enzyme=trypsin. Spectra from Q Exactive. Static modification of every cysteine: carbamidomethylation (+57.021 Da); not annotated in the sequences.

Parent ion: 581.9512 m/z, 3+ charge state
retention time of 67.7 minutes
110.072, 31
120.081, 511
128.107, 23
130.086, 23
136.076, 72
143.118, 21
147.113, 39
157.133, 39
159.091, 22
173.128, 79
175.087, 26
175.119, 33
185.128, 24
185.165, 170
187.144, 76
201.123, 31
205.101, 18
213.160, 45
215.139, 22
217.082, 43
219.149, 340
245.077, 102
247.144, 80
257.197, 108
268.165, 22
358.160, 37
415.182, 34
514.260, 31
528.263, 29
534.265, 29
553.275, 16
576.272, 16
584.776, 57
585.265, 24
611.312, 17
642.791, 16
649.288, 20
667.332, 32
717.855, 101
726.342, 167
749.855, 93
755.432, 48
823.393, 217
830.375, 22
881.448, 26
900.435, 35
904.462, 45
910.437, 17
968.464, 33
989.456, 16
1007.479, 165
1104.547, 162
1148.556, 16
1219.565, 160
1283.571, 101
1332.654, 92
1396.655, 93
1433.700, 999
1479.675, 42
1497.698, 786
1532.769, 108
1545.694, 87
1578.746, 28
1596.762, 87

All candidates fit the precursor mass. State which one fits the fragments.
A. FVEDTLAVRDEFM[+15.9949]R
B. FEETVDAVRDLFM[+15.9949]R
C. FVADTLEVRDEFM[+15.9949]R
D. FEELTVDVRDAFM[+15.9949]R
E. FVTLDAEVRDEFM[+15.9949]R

Chosen: E (FVTLDAEVRDEFM[+15.9949]R). The counts of b and y ions that match are 5 for A, 2 for B, 6 for C, 2 for D and 8 for E.

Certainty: 0.99
What each peak is: 1433.700 -> y12-CH4SO, 1497.698 -> y12, 120.081 -> F immonium, 219.149 -> a2, 1104.547 -> y9-CH4SO, 1219.565 -> y10-CH4SO, 1532.769 -> y13-CH4SO, 1283.571 -> y10, 1396.655 -> y11, 1332.654 -> y11-CH4SO, 1596.762 -> y13, 247.144 -> b2, 584.776 -> y9++, 904.462 -> y7-CH4SO, 415.182 -> internal-DAEV, 968.464 -> y7, 175.119 -> y1, 534.265 -> y4-CH4SO, 1578.746 -> y13-H2O, 576.272 -> prec-NH3+++